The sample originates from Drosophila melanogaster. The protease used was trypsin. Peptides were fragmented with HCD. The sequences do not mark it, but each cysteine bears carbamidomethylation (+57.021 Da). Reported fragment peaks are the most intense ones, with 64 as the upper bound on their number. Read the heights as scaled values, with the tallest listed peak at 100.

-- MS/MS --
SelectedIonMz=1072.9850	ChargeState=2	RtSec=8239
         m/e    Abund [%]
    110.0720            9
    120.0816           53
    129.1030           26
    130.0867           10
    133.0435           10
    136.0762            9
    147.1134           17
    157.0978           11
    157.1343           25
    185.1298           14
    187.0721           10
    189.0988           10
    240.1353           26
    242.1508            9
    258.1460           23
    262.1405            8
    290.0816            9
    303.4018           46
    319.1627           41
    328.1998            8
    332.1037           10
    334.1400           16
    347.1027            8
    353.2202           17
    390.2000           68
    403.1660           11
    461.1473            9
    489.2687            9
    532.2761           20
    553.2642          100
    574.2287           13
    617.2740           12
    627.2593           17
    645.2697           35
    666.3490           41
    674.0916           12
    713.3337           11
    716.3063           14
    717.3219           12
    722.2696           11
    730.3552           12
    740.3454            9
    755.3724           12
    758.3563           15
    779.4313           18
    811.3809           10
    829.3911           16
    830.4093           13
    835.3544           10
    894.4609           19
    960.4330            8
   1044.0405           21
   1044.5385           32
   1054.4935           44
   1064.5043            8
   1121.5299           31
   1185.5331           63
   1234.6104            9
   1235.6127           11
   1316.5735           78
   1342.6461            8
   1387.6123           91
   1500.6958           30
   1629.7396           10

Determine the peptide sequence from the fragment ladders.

The precursor ion (m/z 1072.9850, charge 2+) has a neutral mass of 2143.955 Da.

y-ion ladder, read starting at the C-terminus, from H2O plus a proton (19.018):
y1 147.1134: +128.0956 = K
y2 262.1405: +115.0271 = D
y3 319.1627: +57.0222 = G
y4 390.2000: +71.0373 = A
y5 553.2642: +163.0642 = Y
y6 666.3490: +113.0848 = L/I
y7 779.4313: +113.0823 = L/I
y8 894.4609: +115.0296 = D
y9 1054.4935: +160.0326 = C(+57.02)
y10 1185.5331: +131.0396 = M
y11 1316.5735: +131.0404 = M
y12 1387.6123: +71.0388 = A
y13 1500.6958: +113.0835 = L/I
y14 1629.7396: +129.0438 = E
Gap from the last y ion to MH+: 515.22 = a stretch of undetermined residues

Reading the b ions from the N-terminus, with a proton (1.007) as the start:
b2 185.1298: +184.1225 = a gap that may be A + L/I (this step gives no order)
b3 242.1508: +57.0210 = G
b ion 645.2697: +403.1189 = a stretch of undetermined residues
b ion 758.3563: +113.0866 = L/I
b ion 829.3911: +71.0348 = A
b ion 960.4330: +131.0419 = M

Between the cleavages of b 242.1508 and y 1629.7396, by the precursor mass: 274.08 = a gap that may be C(+57.02) + N (this step gives no order)

Partial sequence: <184.1225>G<274.08>ELAMMCDLLYAGDK. Leu and Ile weigh the same, so both are written L.

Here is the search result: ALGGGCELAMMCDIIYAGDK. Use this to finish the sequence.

184.1225: AL, 184.121 by calculation
274.08: GGC(cam), 274.074 by calculation
Total: 2143.941 Da calculated, 2143.955 Da from the precursor.

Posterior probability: 99%
Peak labels: 147.1134 is y_1; 262.1405 is y_2; 319.1627 is y_3; 390.2000 is y_4; 553.2642 is y_5; 666.3490 is y_6; 779.4313 is y_7; 894.4609 is y_8; 1054.4935 is y_9; 1185.5331 is y_10; 1316.5735 is y_11; 1387.6123 is y_12; 1500.6958 is y_13; 1629.7396 is y_14; 185.1298 is b_2; 242.1508 is b_3; 645.2697 is b_7; 758.3563 is b_8; 829.3911 is b_9; 960.4330 is b_10; 129.1030 is y_1-H2O; 130.0867 is y_1-NH3; 627.2593 is b_7-H2O; 740.3454 is b_8-H2O; 811.3809 is b_9-H2O; 157.1343 is a_2; 617.2740 is a_7; 730.3552 is a_8; 290.0816 is internal-CE; 332.1037 is internal-GGGC; 347.1027 is internal-GCE; 403.1660 is internal-CEL; 133.0435 is imm(C(cam)); 136.0762 is imm(Y)